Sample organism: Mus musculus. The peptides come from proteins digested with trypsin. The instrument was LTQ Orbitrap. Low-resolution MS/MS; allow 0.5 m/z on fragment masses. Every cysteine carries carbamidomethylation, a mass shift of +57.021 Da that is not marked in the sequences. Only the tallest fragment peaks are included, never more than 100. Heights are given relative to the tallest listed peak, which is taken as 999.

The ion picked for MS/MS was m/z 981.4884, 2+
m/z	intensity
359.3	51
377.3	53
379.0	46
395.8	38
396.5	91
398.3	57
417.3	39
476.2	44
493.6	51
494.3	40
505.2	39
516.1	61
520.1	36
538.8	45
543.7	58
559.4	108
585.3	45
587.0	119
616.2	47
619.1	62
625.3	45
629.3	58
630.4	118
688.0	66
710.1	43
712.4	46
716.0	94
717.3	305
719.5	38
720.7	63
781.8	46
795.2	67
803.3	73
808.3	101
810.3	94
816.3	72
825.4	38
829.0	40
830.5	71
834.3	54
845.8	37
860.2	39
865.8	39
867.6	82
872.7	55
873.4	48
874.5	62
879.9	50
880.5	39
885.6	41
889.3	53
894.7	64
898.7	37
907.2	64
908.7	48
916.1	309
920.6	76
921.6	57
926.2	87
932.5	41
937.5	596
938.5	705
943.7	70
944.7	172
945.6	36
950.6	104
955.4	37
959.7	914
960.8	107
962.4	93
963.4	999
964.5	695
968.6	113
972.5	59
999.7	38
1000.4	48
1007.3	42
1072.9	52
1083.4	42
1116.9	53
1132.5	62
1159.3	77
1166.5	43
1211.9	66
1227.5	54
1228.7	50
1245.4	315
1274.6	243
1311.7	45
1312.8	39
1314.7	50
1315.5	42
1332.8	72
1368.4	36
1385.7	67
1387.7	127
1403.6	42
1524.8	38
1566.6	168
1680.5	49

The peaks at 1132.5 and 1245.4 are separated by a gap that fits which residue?
With a residue mass of 113.1, leucine or isoleucine (L/I) matches the gap of 112.9.

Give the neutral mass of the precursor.
In daltons, 1960.962, from (m/z − 1.00728) × 2.

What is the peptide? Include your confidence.
1. LAQDFLDSQNLSAYNTR(+6) [0.99]

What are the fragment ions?
ion	m/z
b11	1245.4
y16-H2O^2+	916.1
y6	717.3
y11	1274.6
y8	944.7
b14	1566.6
y12	1387.7
y5	630.4
y4	559.4
y3	396.5
b7	803.3
b12	1332.8
y7	830.5
b13-H2O	1385.7
b10	1132.5
b12-H2O	1314.7
b9-H2O	1000.4
b8-NH3	873.4
b13	1403.6
y8 M+1	945.6

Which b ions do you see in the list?
b7, b10, b11, b12, b13 and b14.